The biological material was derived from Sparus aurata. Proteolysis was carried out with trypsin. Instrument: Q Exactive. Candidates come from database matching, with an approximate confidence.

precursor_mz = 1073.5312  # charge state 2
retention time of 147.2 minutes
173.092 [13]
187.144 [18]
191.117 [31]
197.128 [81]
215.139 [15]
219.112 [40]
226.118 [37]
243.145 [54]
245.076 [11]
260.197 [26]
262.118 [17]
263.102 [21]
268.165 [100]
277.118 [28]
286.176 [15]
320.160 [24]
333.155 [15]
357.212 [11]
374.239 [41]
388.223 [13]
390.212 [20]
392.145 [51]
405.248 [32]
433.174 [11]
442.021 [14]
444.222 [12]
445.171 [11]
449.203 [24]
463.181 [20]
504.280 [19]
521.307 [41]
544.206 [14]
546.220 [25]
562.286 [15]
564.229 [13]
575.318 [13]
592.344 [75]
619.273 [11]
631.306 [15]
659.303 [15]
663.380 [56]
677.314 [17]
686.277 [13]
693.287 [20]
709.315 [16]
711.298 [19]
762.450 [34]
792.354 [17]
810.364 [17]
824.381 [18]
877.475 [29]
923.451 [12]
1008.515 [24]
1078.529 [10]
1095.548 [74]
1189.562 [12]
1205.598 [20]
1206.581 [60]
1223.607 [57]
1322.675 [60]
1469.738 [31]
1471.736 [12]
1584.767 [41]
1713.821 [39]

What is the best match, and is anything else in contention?
1. ITAFEDFVQSMDVAAFNKI: 0.99

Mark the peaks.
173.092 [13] int TA
187.144 [18] a2
191.117 [31] int AF-CO
197.128 [81] b2-H2O
215.139 [15] b2
219.112 [40] int AF
226.118 [37] n/a
243.145 [54] int NK
245.076 [11] int ED
260.197 [26] y2
262.118 [17] int FN
263.102 [21] int DF
268.165 [100] b3-H2O
277.118 [28] int FE
286.176 [15] b3
320.160 [24] int TAF
333.155 [15] int AFN
357.212 [11] y3-NH3
374.239 [41] y3
388.223 [13] n/a
390.212 [20] int FNK
392.145 [51] int FED
405.248 [32] n/a
433.174 [11] int SMDV
442.021 [14] n/a
444.222 [12] n/a
445.171 [11] n/a
449.203 [24] int TAFE
463.181 [20] int AFED
504.280 [19] y4-NH3
521.307 [41] y4
544.206 [14] n/a
546.220 [25] n/a
562.286 [15] b5
564.229 [13] n/a
575.318 [13] y5-NH3
592.344 [75] y5
619.273 [11] n/a
631.306 [15] n/a
659.303 [15] b6-H2O
663.380 [56] y6
677.314 [17] b6
686.277 [13] n/a
693.287 [20] n/a
709.315 [16] n/a
711.298 [19] n/a
762.450 [34] y7
792.354 [17] n/a
810.364 [17] n/a
824.381 [18] b7
877.475 [29] y8
923.451 [12] b8
1008.515 [24] y9
1078.529 [10] y10-NH3
1095.548 [74] y10
1189.562 [12] n/a
1205.598 [20] y11-H2O
1206.581 [60] y11-NH3
1223.607 [57] y11
1322.675 [60] y12
1469.738 [31] y13
1471.736 [12] n/a
1584.767 [41] y14
1713.821 [39] y15

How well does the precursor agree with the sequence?
The error is +1.2 ppm, given a calculated m/z of 1073.5299.

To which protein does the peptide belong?
Elongation factor 1-beta (EEF1B2, A0A671YXD7), residues 209 to 227.

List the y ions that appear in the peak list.
y2, y3, y4, y5, y6, y7, y8, y9, y10, y11, y12, y13, y14 and y15.

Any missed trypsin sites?
1 (after K18).